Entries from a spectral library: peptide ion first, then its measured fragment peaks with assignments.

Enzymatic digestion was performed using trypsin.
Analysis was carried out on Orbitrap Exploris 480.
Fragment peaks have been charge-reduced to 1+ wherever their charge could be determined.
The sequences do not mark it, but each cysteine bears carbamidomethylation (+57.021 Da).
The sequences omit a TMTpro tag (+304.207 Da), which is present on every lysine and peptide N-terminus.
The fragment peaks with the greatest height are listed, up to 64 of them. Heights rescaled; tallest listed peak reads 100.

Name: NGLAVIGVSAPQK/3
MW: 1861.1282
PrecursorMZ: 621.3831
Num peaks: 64
110.071 4
115.086 1
120.080 4
136.075 6
141.102 2 int(AP-28)
145.833 1
157.097 1 int(GV)
169.097 3 int(AP)
171.112 2 int(GL)
175.119 3
196.608 1
226.118 5 int(PQ)
227.075 5
227.085 5
230.170 6
232.121 1
232.176 1
244.128 2 int(GVS)
270.182 1 int(VIG)
281.186 2
285.669 2
295.184 4
305.214 6 whole tag
321.209 1
323.224 2
330.205 2 y3-17^2
334.820 1
336.220 1
339.202 2
374.738 1
376.250 2
388.287 4
419.256 1 b1
436.779 4
451.319 32 y1
465.289 2
476.277 4 b2
546.356 5
561.368 4 a3
562.350 3 y2-17
579.377 7 y2
589.361 15 b3
659.395 2
660.399 96 b4
676.429 100 y3
676.506 1
681.423 1
706.399 2
709.419 3
721.565 1
731.474 3 a5
747.467 3 y4
759.467 93 b5
817.476 2 y5-17
834.498 5 y5
844.555 1 a6
849.741 1
872.550 11 b6
929.572 20 b7
932.465 1
1071.410 1
1262.766 1
1397.705 1
1705.972 3
Match probability: 0.99

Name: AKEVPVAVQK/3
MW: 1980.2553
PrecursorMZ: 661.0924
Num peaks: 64
110.071 55
167.092 23
185.164 9
195.087 28
227.076 13
230.169 35
253.092 17
268.165 9 int(PVA)
305.214 14 whole tag
310.113 21
376.250 7 b1
379.244 14
388.286 7
392.245 11
407.239 9
409.181 8
411.160 7
422.225 7
451.318 49 y1
493.292 21
522.265 10
526.786 27
534.356 8
537.778 11
546.292 7
552.365 40
555.297 14
562.350 40 y2-17
567.362 6 b5^2
579.377 32 y2
602.898 8
604.831 8
633.421 6
652.367 7
678.445 21 y3
699.434 31
706.446 7
749.481 28 y4
763.467 15
782.471 18
800.481 38
808.552 7 b2
853.545 12
881.540 29
897.496 8
909.597 11 a3
911.564 8
915.507 45
937.592 74 b3
945.602 48 y6
1008.667 29 a4
1015.553 20
1036.661 95 b4
1109.587 9
1161.595 27
1165.609 100
1232.781 32 b6
1303.819 31 b7
1321.734 81
1402.881 8 b8
1662.979 9
1671.015 12
1672.015 22
1826.134 74
Match probability: 0.99

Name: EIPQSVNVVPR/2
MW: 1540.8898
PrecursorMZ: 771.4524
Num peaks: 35
110.071 1
115.086 1
175.118 4 y1
226.118 2
227.073 1
227.083 5
230.169 5
255.144 3 y2-17
272.171 7 y2
301.150 1 int(SVN)
305.213 1 whole tag
406.261 2 a1
412.217 1 int(PQSV)
421.238 2
434.256 20 b1
519.344 4 a2
526.259 2 int(PQSVN)
547.339 14 b2
567.321 1 y5-17
584.352 1 y5
625.328 4 int(PQSVNV)
841.473 1 b5-18
859.479 2 b5
995.559 26 y9
1072.597 2 b7
1108.642 11 y10
1171.667 2 b8
1237.690 1
1312.728 6
1364.734 3
1368.745 10
1382.762 25
1386.771 100
1414.766 6
1541.892 60 precursor
Match probability: 0.99

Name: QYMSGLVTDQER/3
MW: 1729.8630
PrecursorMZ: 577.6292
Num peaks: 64
113.070 1
119.049 1
125.071 1
136.075 100 imm(Y)
143.027 1
143.081 1
153.066 6
171.076 5
175.118 2 y1
181.097 2
184.042 2
193.097 4
202.085 1
227.084 2
229.100 2
230.170 2
244.075 1
247.107 1
250.118 1
259.186 2
262.085 3
265.117 1
287.697 8
290.079 1
292.129 1
305.214 5 whole tag
316.208 4
353.190 1
376.250 1
388.287 2
390.303 7
395.224 1
409.153 1
418.298 21
425.260 3
432.220 3 y3
433.272 6 b1
448.263 2
451.319 14
505.293 2
517.366 15
552.366 7
574.387 10
580.361 2
596.336 7 b2
603.414 2
631.408 87
637.382 5
648.292 6 y5
648.435 1
680.424 2
705.376 10
738.430 1
747.362 4 y6
766.476 11
775.409 2
776.409 16
794.472 19
871.428 5 b5
889.493 6
895.517 1
946.529 6
1004.498 2 y9
1325.792 3
Match probability: 0.99

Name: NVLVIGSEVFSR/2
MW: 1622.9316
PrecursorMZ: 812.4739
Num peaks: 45
114.467 2
159.092 5
170.978 1
175.119 8 y1
181.561 2
224.296 2
227.077 22
230.170 5
255.152 1
260.586 2
277.148 2
291.477 2
294.933 2
305.214 3 whole tag
365.742 3
392.192 2 y3-17
419.257 10 b1
449.079 2
451.319 2
508.287 7 y4
518.114 2
518.326 5 b2
557.327 2
584.354 2
631.409 10 b3
662.771 2
730.478 9 b4
776.476 2
840.776 2
843.559 2 b5
894.466 7 y8
993.532 5 y9
1089.417 2
1106.619 11 y10
1116.656 2 b8
1205.687 5 y11
1319.718 2
1370.472 2
1394.770 2
1395.786 3
1447.779 2
1450.792 6
1463.797 23
1467.812 100
1623.936 54 precursor
Match probability: 0.99

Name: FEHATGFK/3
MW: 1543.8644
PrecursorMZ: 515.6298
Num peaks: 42
110.071 19 imm(H)
120.080 3 imm(F)
150.092 1
165.103 2
170.085 3
183.113 3
188.123 3
200.108 2
227.081 2
228.101 1
228.154 1
230.170 3
263.167 2
281.177 2
296.188 1
305.214 2 whole tag
317.206 3
318.209 12
320.225 2
321.208 1
323.224 13
335.216 26
336.219 100
359.695 6 b3^2
395.715 1
402.280 3
403.283 3
451.319 5 y1
452.281 3 b1
507.331 6
553.329 2 a2
581.324 17 b2
655.408 5 y3
660.399 1
697.448 1
719.385 8
756.456 1 y4
757.460 2
827.494 1 y5
872.537 1
875.549 1
876.552 3
Match probability: 0.99